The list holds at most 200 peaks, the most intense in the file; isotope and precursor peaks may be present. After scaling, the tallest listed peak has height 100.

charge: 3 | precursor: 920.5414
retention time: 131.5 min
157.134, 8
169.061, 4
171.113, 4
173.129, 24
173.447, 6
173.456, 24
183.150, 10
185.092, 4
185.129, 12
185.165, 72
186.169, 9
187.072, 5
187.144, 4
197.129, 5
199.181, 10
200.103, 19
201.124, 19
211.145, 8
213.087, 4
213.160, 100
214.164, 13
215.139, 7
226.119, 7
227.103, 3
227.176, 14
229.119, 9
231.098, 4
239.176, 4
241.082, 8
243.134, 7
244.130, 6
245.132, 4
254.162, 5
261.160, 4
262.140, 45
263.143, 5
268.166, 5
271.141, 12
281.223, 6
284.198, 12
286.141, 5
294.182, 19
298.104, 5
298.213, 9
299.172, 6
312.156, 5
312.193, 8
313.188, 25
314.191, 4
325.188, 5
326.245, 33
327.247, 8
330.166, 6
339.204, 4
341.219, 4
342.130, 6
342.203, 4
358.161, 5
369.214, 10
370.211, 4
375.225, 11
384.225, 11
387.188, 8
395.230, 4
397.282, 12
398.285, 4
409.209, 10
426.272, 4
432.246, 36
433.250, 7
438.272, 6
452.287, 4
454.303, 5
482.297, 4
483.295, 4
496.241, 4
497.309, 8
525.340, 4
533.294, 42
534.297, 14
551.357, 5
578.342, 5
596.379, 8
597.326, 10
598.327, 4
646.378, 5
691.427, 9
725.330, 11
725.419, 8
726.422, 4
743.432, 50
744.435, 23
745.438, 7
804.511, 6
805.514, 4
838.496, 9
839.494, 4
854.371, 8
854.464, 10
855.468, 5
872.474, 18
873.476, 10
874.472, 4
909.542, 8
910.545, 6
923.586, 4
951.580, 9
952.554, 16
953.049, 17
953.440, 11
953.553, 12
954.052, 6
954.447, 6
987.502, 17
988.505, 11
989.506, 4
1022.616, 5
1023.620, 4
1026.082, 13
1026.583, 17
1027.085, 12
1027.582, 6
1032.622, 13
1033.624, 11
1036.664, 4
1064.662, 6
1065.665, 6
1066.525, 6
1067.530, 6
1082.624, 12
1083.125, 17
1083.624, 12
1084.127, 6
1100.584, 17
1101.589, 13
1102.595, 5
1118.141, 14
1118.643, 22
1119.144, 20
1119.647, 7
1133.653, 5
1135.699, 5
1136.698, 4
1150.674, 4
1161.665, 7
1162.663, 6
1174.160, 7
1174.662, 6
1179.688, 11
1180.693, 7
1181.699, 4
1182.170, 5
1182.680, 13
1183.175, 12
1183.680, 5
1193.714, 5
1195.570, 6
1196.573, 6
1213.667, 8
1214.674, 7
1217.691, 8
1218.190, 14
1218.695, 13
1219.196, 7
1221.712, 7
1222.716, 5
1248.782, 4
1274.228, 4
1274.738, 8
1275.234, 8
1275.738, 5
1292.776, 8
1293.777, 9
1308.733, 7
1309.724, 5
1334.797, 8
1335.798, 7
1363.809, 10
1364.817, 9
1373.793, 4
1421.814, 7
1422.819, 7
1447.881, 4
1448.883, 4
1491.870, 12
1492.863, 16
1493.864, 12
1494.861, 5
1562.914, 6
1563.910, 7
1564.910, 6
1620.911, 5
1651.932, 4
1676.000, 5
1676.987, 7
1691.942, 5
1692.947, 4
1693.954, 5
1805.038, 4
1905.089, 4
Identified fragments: y2+ +DK at 262.140 | y3+ +I at 375.225 | y4+ +G at 432.246 | y5+ +T at 533.294 | y6+ +L at 646.378 | y7+ +P at 743.432 | y8+ +E at 872.474 | y9+ +D at 987.502 | y10+ +L at 1100.584 | y11+ +I at 1213.667 | y17++ at 952.554 | y18++ +F at 1026.082 | y19++ +L at 1082.624 | y20++ +A at 1118.141 | y21++ +Q at 1182.170 | y22++ +A at 1217.691 | y23++ +L at 1274.228 | b2+ +VL at 213.160 | b3+ +L at 326.245 | b4+ +A at 397.282 | b5+ +Q at 525.340 | b6+ +A at 596.379 | y2-H2O+ at 244.130 | y7-H2O+ at 725.419 | y8-H2O+ at 854.464 | y12-H2O+ at 1308.733 | a2+ at 185.165 | internal LA-CO at 157.134 | internal GI at 171.113 | internal PL-CO at 183.150 | internal LA at 185.129 | internal LT-CO at 187.144 | internal LT-H2O at 197.129 | internal LL-CO at 199.181 | internal AQ at 200.103 | internal LD-CO at 201.124 | internal PL at 211.145 | internal LT at 215.139 | internal EP at 227.103 | internal LL at 227.176 | internal LD at 229.119 | internal PR at 254.162 | internal LF at 261.160 | internal AQA at 271.141 | internal GID at 286.141 | internal PLT-H2O at 294.182 | internal LLA at 298.213 | internal PLT at 312.193 | internal LAQ at 313.188 | internal PNL at 325.188 | internal NLL at 341.219 | internal DEP at 342.130 | internal ILD at 342.203 | internal LDE at 358.161 | internal PLTG at 369.214 | internal LAQA at 384.225 | internal TGID at 387.188 | internal LLAQ at 426.272 | internal PNLL at 438.272 | internal NLLI at 454.303 | internal PLTGI at 482.297 | internal PNLLI at 551.357 | internal PRPNL at 578.342 | internal PLTGID at 597.326 | internal PRPNLL at 691.427 | a2+ M+1 at 186.169 | b2+ M+1 at 214.164 | y2+ M+1 at 263.143 | internal LAQ M+1 at 314.191 | b3+ M+1 at 327.247 | b4+ M+1 at 398.285 | y4+ M+1 at 433.250 | y5+ M+1 at 534.297 | internal PLTGID M+1 at 598.327 | y7-H2O+ M+1 at 726.422 | y7+ M+1 at 744.435 | y7+ M+2 at 745.438 | y8-H2O+ M+1 at 855.468 | y8+ M+1 at 873.476 | y8+ M+2 at 874.472 | y17++ M+1 at 953.049 | y17++ M+2 at 953.553 | y17++ M+3 at 954.052 | y9+ M+1 at 988.505 | y9+ M+2 at 989.506 | y18++ M+1 at 1026.583 | y18++ M+2 at 1027.085 | y18++ M+3 at 1027.582 | y19++ M+1 at 1083.125 | y19++ M+2 at 1083.624 | y19++ M+3 at 1084.127 | y10+ M+1 at 1101.589 | y10+ M+2 at 1102.595 | y20++ M+1 at 1118.643 | y20++ M+2 at 1119.144 | y20++ M+3 at 1119.647 | y21++ M+1 at 1182.680 | y21++ M+2 at 1183.175 | y21++ M+3 at 1183.680 | y11+ M+1 at 1214.674 | y22++ M+1 at 1218.190 | y22++ M+2 at 1218.695 | y22++ M+3 at 1219.196 | y23++ M+1 at 1274.738 | y23++ M+2 at 1275.234 | y23++ M+3 at 1275.738
Best candidate: VLLAQALFPRPNLLILDEPLTGIDK [99%]
Mods: none
Calculated mass: 2758.5997 Da
Error: +1.0 ppm
Explained intensity: 68%
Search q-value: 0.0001
Protein: ABC transporter, ATP-binding protein (HMPREF0397_1685, D5REQ0)
Taxon: Fusobacterium nucleatum
Residues the ladder does not order: V1-L2, P9-L14, D24-K25

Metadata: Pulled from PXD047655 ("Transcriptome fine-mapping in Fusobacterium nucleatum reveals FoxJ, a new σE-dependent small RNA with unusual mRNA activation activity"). Species sampled: Fusobacterium nucleatum subsp. nucleatum ATCC 23726. Digestion: trypsin. Spectra were acquired by HCD fragmentation; the instrument was Orbitrap Fusion.